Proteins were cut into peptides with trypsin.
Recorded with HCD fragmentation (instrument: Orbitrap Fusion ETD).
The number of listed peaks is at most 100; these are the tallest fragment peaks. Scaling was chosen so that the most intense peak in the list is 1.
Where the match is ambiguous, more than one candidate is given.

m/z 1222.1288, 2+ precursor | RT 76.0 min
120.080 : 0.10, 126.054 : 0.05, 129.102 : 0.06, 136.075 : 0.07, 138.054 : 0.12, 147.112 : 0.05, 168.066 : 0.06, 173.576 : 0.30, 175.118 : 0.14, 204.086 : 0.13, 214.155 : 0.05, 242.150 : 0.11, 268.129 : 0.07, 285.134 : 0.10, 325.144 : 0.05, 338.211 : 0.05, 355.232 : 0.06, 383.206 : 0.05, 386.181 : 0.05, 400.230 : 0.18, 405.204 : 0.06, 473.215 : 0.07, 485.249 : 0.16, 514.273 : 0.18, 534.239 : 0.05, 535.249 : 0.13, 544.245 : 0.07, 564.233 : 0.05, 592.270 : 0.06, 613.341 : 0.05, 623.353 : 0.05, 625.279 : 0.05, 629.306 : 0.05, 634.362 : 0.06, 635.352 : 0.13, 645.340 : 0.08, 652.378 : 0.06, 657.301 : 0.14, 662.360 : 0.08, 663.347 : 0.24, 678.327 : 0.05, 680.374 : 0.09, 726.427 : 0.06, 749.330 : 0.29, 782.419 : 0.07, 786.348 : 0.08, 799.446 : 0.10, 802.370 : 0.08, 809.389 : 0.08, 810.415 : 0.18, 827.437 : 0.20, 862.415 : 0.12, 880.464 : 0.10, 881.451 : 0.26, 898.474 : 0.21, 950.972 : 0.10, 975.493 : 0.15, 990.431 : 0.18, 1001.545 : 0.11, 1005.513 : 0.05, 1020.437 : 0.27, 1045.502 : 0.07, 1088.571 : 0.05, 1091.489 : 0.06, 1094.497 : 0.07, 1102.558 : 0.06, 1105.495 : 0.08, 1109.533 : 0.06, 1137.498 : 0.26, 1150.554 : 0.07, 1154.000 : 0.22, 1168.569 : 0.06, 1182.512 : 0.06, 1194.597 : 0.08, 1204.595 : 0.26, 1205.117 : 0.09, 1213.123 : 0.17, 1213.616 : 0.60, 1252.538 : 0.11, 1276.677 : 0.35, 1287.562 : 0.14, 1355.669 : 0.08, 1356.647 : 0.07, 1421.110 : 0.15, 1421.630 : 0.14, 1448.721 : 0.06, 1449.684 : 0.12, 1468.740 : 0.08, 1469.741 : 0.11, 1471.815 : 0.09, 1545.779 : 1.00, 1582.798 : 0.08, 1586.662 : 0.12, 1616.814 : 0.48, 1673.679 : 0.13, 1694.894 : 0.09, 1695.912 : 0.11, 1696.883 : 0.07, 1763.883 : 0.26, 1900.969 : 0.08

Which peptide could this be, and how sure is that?
QLISTHFAPGDFQGFALVNPQR
Probability correct: 99%

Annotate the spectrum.
1545.779 (y14) | 1213.616 (precursor-NH3 2+) | 1616.814 (y15) | 1276.677 (y11) | 1763.883 (y16) | 881.451 (b8-NH3) | 663.347 (b6-NH3) | 898.474 (b8) | 827.437 (b7) | 810.415 (b7-NH3) | 514.273 (y4) | 400.230 (y3) | 1213.123 (precursor-H2O 2+) | 175.118 (y1) | 1001.545 (y9) | 242.150 (b2) | 880.464 (b8-H2O) | 799.446 (a7) | 950.972 (y17 2+) | 285.134 (int(HF)) | 120.080 (imm. F) | 680.374 (b6) | 662.360 (b6-H2O) | 1150.554 (b11-NH3) | 473.215 (int(STHF)) | 1448.721 (y13) | 652.378 (a6) | 355.232 (b3) | 726.427 (y6) | 613.341 (y5) | 214.155 (a2) | 386.181 (int(THF)) | 383.206 (y3-NH3) | 338.211 (b3-NH3)

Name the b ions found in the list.
b2, b3, b6, b7 and b8.